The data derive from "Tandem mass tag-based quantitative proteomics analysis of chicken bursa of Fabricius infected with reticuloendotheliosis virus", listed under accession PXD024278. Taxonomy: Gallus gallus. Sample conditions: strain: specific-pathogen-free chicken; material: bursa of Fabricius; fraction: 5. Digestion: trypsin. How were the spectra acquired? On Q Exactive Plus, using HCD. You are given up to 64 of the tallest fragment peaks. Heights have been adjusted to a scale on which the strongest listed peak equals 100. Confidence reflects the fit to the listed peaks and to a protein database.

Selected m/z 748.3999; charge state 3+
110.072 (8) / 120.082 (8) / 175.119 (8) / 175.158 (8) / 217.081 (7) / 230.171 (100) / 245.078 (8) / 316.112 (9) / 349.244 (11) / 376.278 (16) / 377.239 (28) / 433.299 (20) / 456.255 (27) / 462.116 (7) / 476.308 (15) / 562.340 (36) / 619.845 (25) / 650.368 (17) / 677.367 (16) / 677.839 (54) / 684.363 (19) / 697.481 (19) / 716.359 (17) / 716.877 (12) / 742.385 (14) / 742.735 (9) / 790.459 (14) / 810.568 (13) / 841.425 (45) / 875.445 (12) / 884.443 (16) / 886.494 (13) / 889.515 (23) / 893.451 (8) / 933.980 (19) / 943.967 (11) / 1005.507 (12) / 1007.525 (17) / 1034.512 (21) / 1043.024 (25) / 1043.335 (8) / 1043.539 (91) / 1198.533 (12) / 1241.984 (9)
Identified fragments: 230.171 (intact tag) | 562.340 (y3+) | 377.239 (b1+) | 619.845 (y9++) | 889.515 (y6+) | 433.299 (y2+) | 933.980 (y15++) | 684.363 (y10++) | 650.368 (b4+) | 884.443 (y14++) | 376.278 (y1+) | 677.367 (y4+) | 476.308 (b2+) | 790.459 (y5+) | 742.385 (p-H2O+++) | 875.445 (y14-H2O++) | 1005.507 (b7+) | 349.244 (a1+) | 742.735 (p-NH3+++) | 120.082 (imm. F)
Putative peptide: (+229.16)-FVSSPEEVLDVIDEGK(+229.16) with a sodium ion in place of a proton (+21.982 Da); the site is not settled
Match probability: 0.90
Close rivals: none
Protein: Kinesin-like protein (KIF5C, A0A8V0Y2L6)